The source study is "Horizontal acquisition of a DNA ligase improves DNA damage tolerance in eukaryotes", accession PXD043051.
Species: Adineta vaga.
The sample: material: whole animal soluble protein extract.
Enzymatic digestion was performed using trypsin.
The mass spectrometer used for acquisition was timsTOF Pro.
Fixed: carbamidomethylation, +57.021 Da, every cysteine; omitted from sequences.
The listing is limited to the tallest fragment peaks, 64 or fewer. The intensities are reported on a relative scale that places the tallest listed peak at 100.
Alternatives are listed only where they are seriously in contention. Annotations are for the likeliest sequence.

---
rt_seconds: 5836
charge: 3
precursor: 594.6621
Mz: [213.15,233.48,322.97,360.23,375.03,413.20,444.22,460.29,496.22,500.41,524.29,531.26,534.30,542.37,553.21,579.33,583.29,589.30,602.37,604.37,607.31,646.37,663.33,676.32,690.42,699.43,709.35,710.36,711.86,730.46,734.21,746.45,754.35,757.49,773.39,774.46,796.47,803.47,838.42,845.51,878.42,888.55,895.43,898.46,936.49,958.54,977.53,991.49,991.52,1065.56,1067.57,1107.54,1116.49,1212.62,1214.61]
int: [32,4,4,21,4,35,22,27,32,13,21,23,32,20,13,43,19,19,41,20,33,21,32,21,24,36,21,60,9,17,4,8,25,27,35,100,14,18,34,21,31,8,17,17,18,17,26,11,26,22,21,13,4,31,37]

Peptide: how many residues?
The peptide is 15 residues long.

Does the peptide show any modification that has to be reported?
Modifications to report: none.

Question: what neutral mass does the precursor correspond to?
Computed: 1780.964 Da. Method: (m/z − 1.00728) × 3.

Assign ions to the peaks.
y4+ at 579.33, y5+ +M at 710.36, y6+ +Q at 838.42, y7+ +G at 895.43, y9+ +GL at 1065.56, y10+ +F at 1212.62, b3+ +FVL at 360.23, b7+ at 774.46, y7-NH3+ at 878.42, y8-NH3+ at 991.49, b6-H2O+ at 699.43

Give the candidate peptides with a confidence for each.
FVLPLFGLGQMYLQR
Certainty: 99%
Alternatives: n/a

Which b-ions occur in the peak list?
b3 and b7.